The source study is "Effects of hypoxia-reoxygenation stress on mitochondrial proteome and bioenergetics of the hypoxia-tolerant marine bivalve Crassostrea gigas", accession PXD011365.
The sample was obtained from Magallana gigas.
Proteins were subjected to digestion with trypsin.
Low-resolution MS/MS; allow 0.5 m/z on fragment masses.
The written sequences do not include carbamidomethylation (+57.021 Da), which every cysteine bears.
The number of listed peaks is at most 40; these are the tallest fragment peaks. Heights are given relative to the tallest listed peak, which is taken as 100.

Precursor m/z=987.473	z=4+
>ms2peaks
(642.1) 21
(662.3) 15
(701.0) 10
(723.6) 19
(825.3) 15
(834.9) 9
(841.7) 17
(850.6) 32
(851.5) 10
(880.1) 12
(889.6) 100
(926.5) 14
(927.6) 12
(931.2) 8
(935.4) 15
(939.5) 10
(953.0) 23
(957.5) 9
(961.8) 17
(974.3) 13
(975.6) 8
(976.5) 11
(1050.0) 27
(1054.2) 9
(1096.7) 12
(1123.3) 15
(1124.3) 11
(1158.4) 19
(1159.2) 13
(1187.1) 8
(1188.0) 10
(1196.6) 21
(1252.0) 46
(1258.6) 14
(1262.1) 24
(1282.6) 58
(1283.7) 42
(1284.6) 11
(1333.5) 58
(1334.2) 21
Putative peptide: AHDLVAAQQLKPVTNLPDDAFEQYPMQTYGEDSVR [probable, 90%]
Mods: none
Chemical formula: C173H264N46O58S
Matched intensity: 59%
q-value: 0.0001
Measured neutral mass: 3945.863 Da
Peak assignments:
- y6+, 662.3
- y12++, 723.6
- y7+, 825.3
- b16++, 850.6
- b24+++, 889.6
- y8+, 926.5
- b20++, 1050.0
- b21++, 1123.3
- b22++, 1188.0
- b32+++, 1196.6
- b23++, 1252.0
- b34+++, 1258.6
- y11+, 1282.6
- y11+ M+1, 1283.7
- b24++, 1333.5